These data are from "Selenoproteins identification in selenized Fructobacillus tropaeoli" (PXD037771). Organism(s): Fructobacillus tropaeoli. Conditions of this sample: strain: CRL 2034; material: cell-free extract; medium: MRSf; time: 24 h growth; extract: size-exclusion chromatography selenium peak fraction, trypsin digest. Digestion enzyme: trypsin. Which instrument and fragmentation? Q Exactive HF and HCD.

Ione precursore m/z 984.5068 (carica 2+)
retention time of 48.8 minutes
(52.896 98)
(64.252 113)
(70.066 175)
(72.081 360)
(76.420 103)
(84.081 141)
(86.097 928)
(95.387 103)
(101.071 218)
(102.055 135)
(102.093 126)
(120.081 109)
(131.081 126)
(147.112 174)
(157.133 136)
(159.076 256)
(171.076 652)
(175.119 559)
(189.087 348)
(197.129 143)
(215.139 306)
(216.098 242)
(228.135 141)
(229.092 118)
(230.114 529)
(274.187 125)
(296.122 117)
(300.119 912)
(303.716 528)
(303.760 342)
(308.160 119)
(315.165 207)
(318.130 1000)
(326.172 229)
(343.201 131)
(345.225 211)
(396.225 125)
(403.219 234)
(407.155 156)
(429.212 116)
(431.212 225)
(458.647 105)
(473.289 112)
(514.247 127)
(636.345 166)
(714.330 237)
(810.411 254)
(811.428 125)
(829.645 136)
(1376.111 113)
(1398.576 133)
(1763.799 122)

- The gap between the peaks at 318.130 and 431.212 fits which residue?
  Gap: 113.082 | Match: leucine or isoleucine (L/I) | Residue mass: 113.084

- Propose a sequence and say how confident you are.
  STEITNNVSLVSSYQAVR
Probability correct: 99%
Runners-up: none found

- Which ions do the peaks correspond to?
  72.08 imm. V, 86.10 imm. L/I, 101.07 imm. Q, 102.06 imm. E, 171.08 b2-H2O, 175.12 y1, 189.09 b2, 197.13 IT-H2O internal, 215.14 IT internal, 216.10 TN internal, 229.09 NN internal, 274.19 y2, 300.12 b3-H2O, 318.13 b3, 345.23 y3, 403.22 a4, 429.21 TNNV internal, 431.21 b4, 514.25 b5-H2O, 636.35 y5, 810.41 y7

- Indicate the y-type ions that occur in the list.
  y1, y2, y3, y5 and y7.

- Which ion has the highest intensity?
  The ion observed at m/z 318.130 is b3. It represents the first 3 residues (STE), charge 1+.

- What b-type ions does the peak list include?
  b2, b3 and b4.

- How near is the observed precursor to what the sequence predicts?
  Computed m/z 984.5053, giving +1.6 ppm error.